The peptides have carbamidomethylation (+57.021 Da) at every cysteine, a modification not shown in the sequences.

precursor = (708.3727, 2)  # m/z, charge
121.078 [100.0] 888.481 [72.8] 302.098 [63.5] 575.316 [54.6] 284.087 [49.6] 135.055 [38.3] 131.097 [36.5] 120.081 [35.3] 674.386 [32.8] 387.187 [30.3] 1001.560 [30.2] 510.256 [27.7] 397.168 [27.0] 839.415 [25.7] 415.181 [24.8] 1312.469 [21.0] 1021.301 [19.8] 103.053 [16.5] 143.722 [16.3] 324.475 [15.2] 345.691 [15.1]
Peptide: EGDLIDVVGNSIGK
Chance of being right: 0.90
Error: +0.3 ppm; Cleavages seen: 5 of 13; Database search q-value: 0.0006; From protein: Large ribosomal subunit protein uL3c (LOC112293294, A0A2K1J6M7); Position in protein: 192-205; Observed mass: 1414.731 Da
What each peak is:
- 575.32: y6
- 674.39: y7
- 888.48: y9
- 1001.56: y10
- 302.10: b3
- 415.18: b4
- 284.09: b3-H2O
- 397.17: b4-H2O
- 510.26: b5-H2O
- 387.19: a4

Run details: Taxon: Physcomitrium patens. Sample conditions: material: protonema; treatment: low light; mixed genotypes: wild type background (plastid roGFP2 sensor line) and gr1 knockout. Protein digestion was performed with trypsin. Instrument and fragmentation method: Q Exactive, HCD.